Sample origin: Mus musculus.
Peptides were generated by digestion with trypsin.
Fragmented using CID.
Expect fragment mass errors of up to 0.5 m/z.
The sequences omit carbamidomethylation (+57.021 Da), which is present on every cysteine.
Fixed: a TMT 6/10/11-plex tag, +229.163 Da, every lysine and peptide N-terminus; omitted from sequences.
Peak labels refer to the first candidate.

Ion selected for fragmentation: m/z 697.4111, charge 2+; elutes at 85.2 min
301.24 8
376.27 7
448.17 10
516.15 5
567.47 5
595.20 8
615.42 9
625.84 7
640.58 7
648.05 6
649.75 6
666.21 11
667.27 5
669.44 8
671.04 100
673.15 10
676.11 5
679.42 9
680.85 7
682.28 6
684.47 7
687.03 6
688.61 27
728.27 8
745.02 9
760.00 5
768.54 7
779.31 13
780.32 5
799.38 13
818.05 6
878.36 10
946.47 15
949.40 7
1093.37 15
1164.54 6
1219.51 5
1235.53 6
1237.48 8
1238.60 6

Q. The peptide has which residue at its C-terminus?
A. Arginine, R.

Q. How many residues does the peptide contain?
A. The peptide has 11 residues.

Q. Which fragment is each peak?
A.
y5: 516.15
y7: 728.27
y8: 799.38
y9: 946.47
y10: 1093.37
b1: 301.24
b2: 448.17
b3: 595.20
b4: 666.21
b5: 779.31
b6: 878.36
b7: 949.40
b10: 1219.51
p-H2O++: 688.61
b4 isotope: 667.27
b5 isotope: 780.32

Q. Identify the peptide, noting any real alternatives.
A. AFFALVANGVR (0.99)

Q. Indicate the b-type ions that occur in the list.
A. b1, b2, b3, b4, b5, b6, b7 and b10.

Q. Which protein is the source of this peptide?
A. 5'-AMP-activated protein kinase subunit gamma-2 (Prkag2, Q91WG5), residues 289 to 299.

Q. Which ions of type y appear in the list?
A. y5, y7, y8, y9 and y10.

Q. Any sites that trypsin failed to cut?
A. Zero missed sites.